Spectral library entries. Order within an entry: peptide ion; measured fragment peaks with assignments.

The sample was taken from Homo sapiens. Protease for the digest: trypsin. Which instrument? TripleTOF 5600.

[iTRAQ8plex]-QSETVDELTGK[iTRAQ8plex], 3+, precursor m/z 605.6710
  110.070|0.32
  136.076|0.30
  143.105|0.17
  147.019|0.11
  147.108|0.13
  159.095|0.15
  201.091|0.11
  201.182|0.44
  203.186|0.15
  205.194|0.34
  211.077|0.11
  219.191|0.52
  223.201|0.13
  227.105|0.17
  229.082|0.63
  231.100|0.15
  285.139|0.13
  297.173|0.07
  305.207|0.17
  342.167|0.55
  355.159|0.10
  373.208|0.09
  418.301|0.11
  433.275|0.09 "b1"
  451.314|0.52 "y1"
  489.235|0.11
  508.338|0.91 "y2"
  564.402|0.11
  569.229|0.21
  591.385|0.11 "y3-H2O"
  609.382|1.00 "y3"
  619.354|0.09
  626.298|0.39
  639.303|0.13
  722.458|0.11 "y4"
  724.364|0.09
  752.375|0.24
  852.395|0.09
  865.456|0.07
  952.456|0.07
  962.486|0.04
  980.444|0.51
  980.564|0.04
  1047.568|0.04
  1050.572|0.04
  1065.499|0.05
  1076.459|0.04
  1091.537|0.04
  1093.472|0.07
  1093.545|0.30 "b7"
  1094.500|0.15
  1094.590|0.06
  1206.628|0.09 "b8"
  1245.648|0.02
  1479.468|0.02
  1518.431|0.02
Probability: 98%

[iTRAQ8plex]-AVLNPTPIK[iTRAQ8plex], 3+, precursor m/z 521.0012
  129.102|0.12
  136.078|0.15
  139.087|0.14
  141.098|0.19
  143.101|0.36
  145.104|0.36
  147.064|0.09
  147.107|0.28
  153.104|0.17
  158.085|0.19
  159.105|0.15
  160.087|0.13
  161.111|0.11
  162.095|0.14
  163.110|0.09
  171.113|0.28
  175.121|0.09
  181.098|0.16
  183.149|0.21
  187.079|0.07
  199.109|0.12
  201.183|0.80
  203.181|0.28
  205.191|0.17
  215.120|0.13
  219.191|0.38
  221.193|0.12
  223.079|0.08
  226.122|0.14
  228.133|0.08
  229.124|0.12
  233.131|0.10
  281.052|0.28
  283.049|0.24
  304.240|0.08
  305.211|0.29 "whole tag"
  333.166|0.08
  362.233|0.33
  376.250|0.77 "b1"
  379.231|0.08
  388.246|0.09
  404.281|0.20
  406.260|0.12
  418.293|0.32
  447.323|0.18 "a2"
  451.317|1.00 "y1"
  452.262|0.12
  475.317|0.76 "b2"
  477.257|0.10
  503.324|0.10
  546.369|0.11
  548.372|0.08
  564.402|0.37 "y2"
  570.352|0.08
  575.356|0.08
  582.392|0.11
  588.399|0.24 "b3"
  660.400|0.22
  661.453|0.52 "y3"
  661.458|0.09
  677.482|0.11
  695.385|0.08
  697.410|0.09
  702.445|0.68 "b4"
Probability: 99%

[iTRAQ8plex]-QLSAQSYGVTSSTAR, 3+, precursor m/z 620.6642
  136.076|0.40 "imm. Y"
  141.093|0.12
  143.100|0.15
  145.104|0.12
  147.110|0.12
  156.079|0.12
  158.079|0.16
  160.087|0.47
  161.110|0.12
  162.094|0.38
  163.102|0.37
  166.101|0.12
  175.120|0.35 "y1"
  185.087|0.12
  198.085|0.12
  201.184|0.27
  219.196|0.32
  229.132|0.10 "y2-NH3"
  286.258|0.22
  304.266|0.27
  305.209|0.15
  415.248|0.10
  420.253|0.10
  432.261|0.10
  433.260|0.35
  433.316|0.10
  434.257|0.28
  451.310|0.10
  518.354|0.10 "a2"
  521.277|0.29 "y5"
  546.352|0.44 "b2"
  592.314|0.23
  595.318|0.45
  615.377|0.12 "b3-H2O"
  622.292|0.57
  622.344|1.00
  633.379|0.20 "b3"
  648.357|0.25
  710.360|0.12
  778.404|0.45 "y8"
  809.410|0.30
  832.479|0.14 "b5"
  834.453|0.10
  898.436|0.10
  902.500|0.17 "b6-NH3"
  920.459|0.12
  938.414|0.18
  938.483|0.28
  942.478|0.10
  1024.453|0.07
  1028.512|0.15 "y10"
  1029.494|0.13
  1030.524|0.12
  1054.572|0.05
  1078.527|0.07
  1096.567|0.05
  1098.617|0.05
  1099.532|0.07
  1100.598|0.10
  1102.563|0.07
  1140.603|0.07
  1156.555|0.09 "y11"
  1372.024|0.02
  1594.755|0.03
Probability: 99%